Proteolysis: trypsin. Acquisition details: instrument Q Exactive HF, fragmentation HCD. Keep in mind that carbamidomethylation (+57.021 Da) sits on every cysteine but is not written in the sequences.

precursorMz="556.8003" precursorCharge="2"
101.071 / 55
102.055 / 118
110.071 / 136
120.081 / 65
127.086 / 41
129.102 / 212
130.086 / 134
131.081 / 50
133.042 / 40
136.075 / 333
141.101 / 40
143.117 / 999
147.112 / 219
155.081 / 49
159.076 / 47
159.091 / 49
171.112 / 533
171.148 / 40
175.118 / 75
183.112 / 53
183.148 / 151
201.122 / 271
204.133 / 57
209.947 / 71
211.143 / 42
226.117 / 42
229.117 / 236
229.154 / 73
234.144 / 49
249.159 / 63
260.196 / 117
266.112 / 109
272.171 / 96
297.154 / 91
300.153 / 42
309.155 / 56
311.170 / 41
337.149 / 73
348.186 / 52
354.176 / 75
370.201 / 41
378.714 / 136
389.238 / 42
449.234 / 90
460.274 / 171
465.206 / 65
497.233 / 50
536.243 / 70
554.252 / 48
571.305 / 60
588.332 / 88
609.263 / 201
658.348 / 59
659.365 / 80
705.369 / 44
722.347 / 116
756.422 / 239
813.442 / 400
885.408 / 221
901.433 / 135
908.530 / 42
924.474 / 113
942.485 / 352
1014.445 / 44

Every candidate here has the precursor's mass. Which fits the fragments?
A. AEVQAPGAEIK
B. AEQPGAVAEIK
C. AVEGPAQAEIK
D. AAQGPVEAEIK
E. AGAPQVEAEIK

Answer: C
Counting the matched b and y ions gives 6 for A, 5 for B, 12 for C, 4 for D and 5 for E.

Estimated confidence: very high, 99%
Annotation: 147.112 y1 | 260.196 y2 | 389.238 y3 | 460.274 y4 | 588.332 y5 | 659.365 y6 | 756.422 y7 | 378.714 y7^2 | 813.442 y8 | 942.485 y9 | 171.112 b2 | 300.153 b3 | 129.102 y1-18 | 130.086 y1-17 | 571.305 y5-17 | 370.201 y7-17^2 | 924.474 y9-18 | 143.117 a2 | 127.086 internal-GP-28 | 155.081 internal-GP | 201.122 internal-VE-28 | 226.117 internal-GPA | 229.117 internal-VE | 297.154 internal-PAQ | 354.176 internal-GPAQ | 497.233 internal-PAQAE | 101.071 Imm-Q | 102.055 Imm-E